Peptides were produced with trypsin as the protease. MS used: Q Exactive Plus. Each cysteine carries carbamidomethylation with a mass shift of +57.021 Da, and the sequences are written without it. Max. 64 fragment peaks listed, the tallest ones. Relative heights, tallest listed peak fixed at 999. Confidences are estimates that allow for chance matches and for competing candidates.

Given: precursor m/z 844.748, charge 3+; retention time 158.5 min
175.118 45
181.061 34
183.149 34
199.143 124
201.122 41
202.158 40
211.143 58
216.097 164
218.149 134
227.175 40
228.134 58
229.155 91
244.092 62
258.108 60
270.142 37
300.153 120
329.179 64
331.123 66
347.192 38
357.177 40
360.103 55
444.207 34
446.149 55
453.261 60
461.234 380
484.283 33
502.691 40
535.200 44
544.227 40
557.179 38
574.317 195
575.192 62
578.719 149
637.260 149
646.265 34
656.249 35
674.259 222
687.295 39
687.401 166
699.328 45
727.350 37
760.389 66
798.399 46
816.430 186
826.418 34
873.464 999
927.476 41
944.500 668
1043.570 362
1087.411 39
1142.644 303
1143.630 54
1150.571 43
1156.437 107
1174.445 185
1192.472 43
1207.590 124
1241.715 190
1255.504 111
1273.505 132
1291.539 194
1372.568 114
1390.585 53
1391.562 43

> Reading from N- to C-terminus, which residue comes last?
It is lysine (K).

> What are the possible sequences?
SQDDEVGDGTTSVVVVAGELLNEAK
How sure: 99%

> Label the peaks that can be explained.
m/z 218.149: y_2 +AK
m/z 347.192: y_3 +E
m/z 461.234: y_4 +N
m/z 574.317: y_5 +L
m/z 687.401: y_6 +L
m/z 873.464: y_8 +GE
m/z 944.500: y_9 +A
m/z 1043.570: y_10 +V
m/z 1142.644: y_11 +V
m/z 1241.715: y_12 +V
m/z 216.097: b_2 +SQ
m/z 331.123: b_3 +D
m/z 446.149: b_4 +D
m/z 575.192: b_5 +E
m/z 674.259: b_6 +V
m/z 1390.585: b_14
m/z 201.122: y_2-NH3
m/z 329.179: y_3-H2O
m/z 444.207: y_4-NH3
m/z 927.476: y_9-NH3
m/z 557.179: b_5-H2O
m/z 656.249: b_6-H2O
m/z 1087.411: b_11-H2O
m/z 1174.445: b_12-H2O
m/z 1273.505: b_13-H2O
m/z 646.265: a_6
m/z 199.143: int. VV
m/z 227.175: int. LL
m/z 228.134: int. LN
m/z 244.092: int. QD
m/z 258.108: int. AGE
m/z 300.153: int. GEL
m/z 357.177: int. LNE
m/z 360.103: int. DDE

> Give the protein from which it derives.
T-complex protein 1 subunit eta (PBANKA_0406500, A0A509AFF6), residues 87 to 111.

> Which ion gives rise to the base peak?
The signal at m/z 873.464 is annotated y_8: the last 8 residues (GELLNEAK), charge 1+.